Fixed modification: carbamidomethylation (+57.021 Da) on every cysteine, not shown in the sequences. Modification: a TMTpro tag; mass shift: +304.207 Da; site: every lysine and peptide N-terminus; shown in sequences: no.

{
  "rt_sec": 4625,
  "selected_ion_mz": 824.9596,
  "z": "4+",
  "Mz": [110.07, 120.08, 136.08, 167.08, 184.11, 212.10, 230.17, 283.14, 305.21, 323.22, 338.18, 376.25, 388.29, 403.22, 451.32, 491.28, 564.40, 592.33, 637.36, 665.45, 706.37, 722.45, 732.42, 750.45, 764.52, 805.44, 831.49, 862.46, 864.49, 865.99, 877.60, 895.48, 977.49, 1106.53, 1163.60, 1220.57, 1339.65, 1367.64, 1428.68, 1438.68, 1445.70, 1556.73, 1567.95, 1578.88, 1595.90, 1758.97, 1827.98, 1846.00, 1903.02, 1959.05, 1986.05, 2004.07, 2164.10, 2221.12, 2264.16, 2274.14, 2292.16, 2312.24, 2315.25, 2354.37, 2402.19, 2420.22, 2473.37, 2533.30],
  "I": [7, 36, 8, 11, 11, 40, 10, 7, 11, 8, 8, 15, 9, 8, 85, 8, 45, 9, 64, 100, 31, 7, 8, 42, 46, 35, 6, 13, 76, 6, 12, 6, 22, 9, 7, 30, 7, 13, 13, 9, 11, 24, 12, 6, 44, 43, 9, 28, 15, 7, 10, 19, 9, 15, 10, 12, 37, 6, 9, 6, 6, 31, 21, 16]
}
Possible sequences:
  AFNINPSDKYSGTCGAQLVTLK (confidence 99%)
PTMs: only the fixed ones
Elemental formula: C128[13C]21H241N31[15N]6O43S
Error: +1.1 ppm
Intensity explained: 71%
Bond coverage: 18 of 21
Protein match: Lysosome-associated membrane glycoprotein 1 (Lamp1, P14562)
Organism: Rattus norvegicus
Neutral mass: 3295.809 Da
Order taken from the database: F2-N3, P6-D8
Annotation: imm(F) (120.08), imm(Y) (136.08), int. NP-CO (184.11), int. NP (212.10), intact tag (305.21), b1 (376.25), y1 (451.32), y2 (564.40), b3 (637.36), y3 (665.45), a4 (722.45), int. PSDK (732.42), b4 (750.45), y4 (764.52), b5 (864.49), y5 (877.60), int. PSDKY (895.48), b8 (1163.60), b9-NH3 (1578.88), b9 (1595.90), b10 (1758.97), b11-H2O (1827.98), b11 (1846.00), b12 (1903.02), b13-H2O (1986.05), b13 (2004.07), b14 (2164.10), b15 (2221.12), a16 (2264.16), b16-H2O (2274.14), b16 (2292.16), b17-H2O (2402.19), b17 (2420.22), b18 (2533.30)

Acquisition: The sample under study is from Rattus norvegicus. Sample conditions: material: hippocampus; time: aged (70 weeks old at start); tmt mix: ethanol gavage and water gavage rats; fraction: 18. Proteins were subjected to digestion with trypsin. The data come from Q Exactive HF.